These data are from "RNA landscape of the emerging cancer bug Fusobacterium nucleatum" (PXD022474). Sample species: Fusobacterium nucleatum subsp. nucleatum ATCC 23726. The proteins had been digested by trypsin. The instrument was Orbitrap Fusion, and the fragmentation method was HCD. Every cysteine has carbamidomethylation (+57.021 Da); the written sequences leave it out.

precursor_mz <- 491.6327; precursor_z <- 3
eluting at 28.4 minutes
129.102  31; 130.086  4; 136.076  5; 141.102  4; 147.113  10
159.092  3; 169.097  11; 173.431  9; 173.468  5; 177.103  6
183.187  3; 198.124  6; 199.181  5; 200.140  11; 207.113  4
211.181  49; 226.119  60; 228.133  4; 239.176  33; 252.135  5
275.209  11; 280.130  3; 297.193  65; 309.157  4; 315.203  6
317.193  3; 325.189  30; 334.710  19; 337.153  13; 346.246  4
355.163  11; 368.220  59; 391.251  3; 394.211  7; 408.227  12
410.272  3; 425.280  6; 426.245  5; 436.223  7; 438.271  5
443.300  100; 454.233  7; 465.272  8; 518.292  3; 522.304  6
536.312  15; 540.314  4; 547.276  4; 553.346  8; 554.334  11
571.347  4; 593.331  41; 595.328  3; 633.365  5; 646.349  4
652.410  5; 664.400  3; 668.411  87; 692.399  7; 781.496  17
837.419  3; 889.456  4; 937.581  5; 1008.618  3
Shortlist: {"[+26.0157]-VIEPAGVLPQPAKK": "90%"}
Calculated monoisotopic mass: 1471.8762 Da | Precursor mass error: +0.0 ppm | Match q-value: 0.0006 | Taxon: Fusobacterium nucleatum | Precursor neutral mass: 1471.876 Da
Ion assignments:
* 129.102 = y1-18
* 130.086 = y1-17
* 141.102 = internal PA-28
* 147.113 = y1
* 169.097 = internal PA
* 198.124 = internal PQ-28
* 200.140 = internal AK
* 211.181 = a2
* 226.119 = internal PQ
* 228.133 = internal AGV
* 239.176 = b2
* 275.209 = y2
* 297.193 = internal PAK
* 325.189 = internal PAGV
* 334.710 = y6^2
* 346.246 = y3
* 355.163 = internal EPAG
* 368.220 = b3
* 391.251 = y7^2
* 394.211 = internal PQPA
* 438.271 = internal VLPQ
* 443.300 = y4
* 465.272 = b4
* 522.304 = internal PQPAK
* 536.312 = b5
* 553.346 = y11^2
* 554.334 = y5-17
* 593.331 = b6
* 668.411 = y6
* 692.399 = b7
* 781.496 = y7
* 937.581 = y9
* 1008.618 = y10